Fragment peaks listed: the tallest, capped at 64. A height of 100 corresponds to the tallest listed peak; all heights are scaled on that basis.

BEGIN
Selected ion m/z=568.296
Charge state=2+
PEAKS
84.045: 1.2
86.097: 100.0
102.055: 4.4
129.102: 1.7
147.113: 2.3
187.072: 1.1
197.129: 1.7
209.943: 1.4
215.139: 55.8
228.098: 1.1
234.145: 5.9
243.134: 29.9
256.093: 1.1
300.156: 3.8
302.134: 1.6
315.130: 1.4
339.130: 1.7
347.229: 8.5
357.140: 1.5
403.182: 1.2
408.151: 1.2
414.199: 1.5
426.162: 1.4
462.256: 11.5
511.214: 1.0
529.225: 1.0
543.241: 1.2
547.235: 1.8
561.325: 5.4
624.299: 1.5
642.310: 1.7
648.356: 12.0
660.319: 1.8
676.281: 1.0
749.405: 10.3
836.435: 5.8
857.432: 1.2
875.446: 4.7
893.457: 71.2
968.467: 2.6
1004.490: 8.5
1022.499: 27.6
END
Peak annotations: 84.05 = E-H2O immonium; 86.10 = L/I immonium; 102.06 = E immonium; 129.10 = y1-H2O; 147.11 = y1; 187.07 = internal EG; 215.14 = a2; 234.15 = y2; 243.13 = b2; 300.16 = b3; 302.13 = internal SVD; 347.23 = y3; 403.18 = internal TSVD; 462.26 = y4; 561.33 = y5; 648.36 = y6; 749.41 = y7; 836.44 = y8; 875.45 = y9-H2O; 893.46 = y9; 1004.49 = y10-H2O; 1022.50 = y10
Possible sequences:
  IEGSTSVDLSK	high
Modified residues: none; Chemical formula: C47H82N12O20; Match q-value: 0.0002; Protein match: Peptide/opine/nickel ABC uptake transporter, substrate-binding protein (NCAV_0776, A0A2K5AQR5); Residues: 722-732; Protein's organism: Candidatus Nitrosocaldus; Residues the ladder does not order: none

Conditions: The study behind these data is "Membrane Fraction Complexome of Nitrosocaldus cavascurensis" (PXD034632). Sample organism: Candidatus Nitrosocaldus cavascurensis. The sample: material: cell membrane fraction; medium: freshwater medium with 1 mM ammonium chloride and 1 mM pyruvate; setting: bioreactor batch culture at 68 °C, pH 7.0; extract: n-dodecyl-beta-D-maltoside solubilized membrane proteins, blue-native PAGE gel bands. Proteins were digested with trypsin. The experiment used Q Exactive HF as its mass spectrometer. Where isotope peaks gave a fragment's charge, it was converted to its singly charged m/z.